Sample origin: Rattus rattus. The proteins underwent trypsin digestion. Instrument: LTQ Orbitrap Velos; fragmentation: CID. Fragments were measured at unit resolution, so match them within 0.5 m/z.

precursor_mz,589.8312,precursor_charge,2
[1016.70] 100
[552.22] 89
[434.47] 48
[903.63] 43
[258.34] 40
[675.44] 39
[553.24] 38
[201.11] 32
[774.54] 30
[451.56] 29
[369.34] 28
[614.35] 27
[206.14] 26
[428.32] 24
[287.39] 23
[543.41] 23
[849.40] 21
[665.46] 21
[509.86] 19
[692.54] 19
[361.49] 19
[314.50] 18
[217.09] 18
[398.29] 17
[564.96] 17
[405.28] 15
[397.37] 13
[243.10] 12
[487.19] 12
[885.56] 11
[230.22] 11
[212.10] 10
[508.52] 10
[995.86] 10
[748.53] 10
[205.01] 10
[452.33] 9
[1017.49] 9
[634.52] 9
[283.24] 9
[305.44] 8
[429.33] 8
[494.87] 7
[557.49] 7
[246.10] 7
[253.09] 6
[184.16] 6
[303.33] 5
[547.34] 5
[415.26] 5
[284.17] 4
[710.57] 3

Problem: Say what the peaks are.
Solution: 405.28: y4+; 434.47: b1+; 547.34: b2+; 675.44: b3+; 774.54: b4+; 885.56: b5-H2O+; 903.63: b5+; 1016.70: b6+

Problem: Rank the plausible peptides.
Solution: (+304.21)-ELQVELSG (near certain)

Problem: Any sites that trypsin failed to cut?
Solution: Missed cleavages: none.

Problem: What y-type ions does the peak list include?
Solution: y4.